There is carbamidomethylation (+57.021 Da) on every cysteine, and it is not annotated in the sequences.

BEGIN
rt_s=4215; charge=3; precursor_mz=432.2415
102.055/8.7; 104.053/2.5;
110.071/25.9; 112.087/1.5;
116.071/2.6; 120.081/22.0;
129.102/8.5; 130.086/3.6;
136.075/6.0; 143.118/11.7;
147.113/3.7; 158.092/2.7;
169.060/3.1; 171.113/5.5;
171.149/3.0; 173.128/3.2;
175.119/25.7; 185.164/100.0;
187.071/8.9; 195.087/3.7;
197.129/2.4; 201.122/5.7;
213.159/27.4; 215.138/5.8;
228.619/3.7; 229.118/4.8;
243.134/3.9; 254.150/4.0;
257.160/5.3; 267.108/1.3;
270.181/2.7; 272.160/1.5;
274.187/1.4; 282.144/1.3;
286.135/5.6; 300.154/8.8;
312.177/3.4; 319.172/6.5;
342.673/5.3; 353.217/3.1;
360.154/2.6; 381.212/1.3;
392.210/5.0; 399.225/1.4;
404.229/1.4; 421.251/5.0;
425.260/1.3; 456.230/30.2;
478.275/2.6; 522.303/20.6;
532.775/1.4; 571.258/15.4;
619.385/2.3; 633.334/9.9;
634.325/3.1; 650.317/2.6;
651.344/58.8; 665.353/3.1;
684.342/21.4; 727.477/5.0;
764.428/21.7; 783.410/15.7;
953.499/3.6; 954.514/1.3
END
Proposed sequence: LVEGIVLDHGSR, confident, 99%
Calculated mass: 1293.7041 Da; Error: -1.1 ppm; Cleavages seen: 8 of 11; Neutral mass: 1293.703 Da; Order taken from the database: L1-V2, E3-G4, G10-S11
What each peak is: 102.06: Imm-E, 110.07: Imm-H, 112.09: Imm-R-NH3, 143.12: internal GI-CO, 158.09: y1-NH3+, 169.06: internal EG-H2O, 171.11: internal GI, 175.12: y1+, 185.16: a2+, 187.07: internal EG, 195.09: internal HG, 201.12: internal VE-CO, 213.16: b2+, 228.62: y4++, 229.12: internal VE, 270.18: internal GIV, 282.14: internal EGI-H2O, 286.14: y5++, 300.15: internal EGI, 319.17: y3+, 342.67: y6++, 381.21: b4-H2O+, 392.21: y7++, 399.23: b4+, 456.23: y4+, 532.78: y10-H2O++, 571.26: y5+, 684.34: y6+, 783.41: y7+

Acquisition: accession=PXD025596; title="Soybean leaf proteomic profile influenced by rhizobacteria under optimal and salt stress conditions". The sample derives from Glycine max. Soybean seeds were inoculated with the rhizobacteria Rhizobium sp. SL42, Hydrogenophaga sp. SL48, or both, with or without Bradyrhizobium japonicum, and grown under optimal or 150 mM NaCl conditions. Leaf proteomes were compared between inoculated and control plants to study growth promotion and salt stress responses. Leaf protein extracted with a plant total protein kit after methanol/acetone washes, tryptic digestion, shotgun LC-MS/MS on Orbitrap, Mascot search against soybean RefSeq. Conditions of this sample: material: leaf; setting: growth chamber, vermiculite; time: 28 days after planting. Proteolysis: trypsin. The mass spectrometer used for acquisition was Q Exactive HF.